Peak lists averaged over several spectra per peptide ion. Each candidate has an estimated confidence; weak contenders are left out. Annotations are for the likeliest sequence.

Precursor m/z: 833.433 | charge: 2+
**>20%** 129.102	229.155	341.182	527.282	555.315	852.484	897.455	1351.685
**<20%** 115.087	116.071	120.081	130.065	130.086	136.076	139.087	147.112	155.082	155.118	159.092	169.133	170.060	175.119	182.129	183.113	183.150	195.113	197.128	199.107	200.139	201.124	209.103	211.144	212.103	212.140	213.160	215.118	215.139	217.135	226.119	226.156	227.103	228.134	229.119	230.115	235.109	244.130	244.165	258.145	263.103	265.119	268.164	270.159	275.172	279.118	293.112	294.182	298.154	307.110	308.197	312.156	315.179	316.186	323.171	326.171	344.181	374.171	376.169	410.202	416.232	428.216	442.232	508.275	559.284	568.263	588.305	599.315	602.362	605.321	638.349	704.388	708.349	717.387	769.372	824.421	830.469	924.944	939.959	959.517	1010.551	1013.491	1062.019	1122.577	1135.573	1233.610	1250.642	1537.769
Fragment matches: 175.119 (y1) | 602.362 (y5) | 717.387 (y6) | 830.469 (y7) | 959.517 (y8) | 1122.577 (y9) | 1250.642 (y10) | 1351.685 (y11) | 1537.769 (y12) | 315.179 (b2) | 416.232 (b3) | 1233.610 (y10-NH3) | 298.154 (b2-NH3) | 824.421 (prec-H2O^2) | 136.076 (imm(Y)) | 159.092 (imm(W))
Peptide: KWTQYELDSLINR
Confidence in the match: 99%
Formula: C75H116N20O23
Intensity explained: 18%
Cleavages seen: 9 of 12

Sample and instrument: Sample from Escherichia coli. Fragmentation: HCD.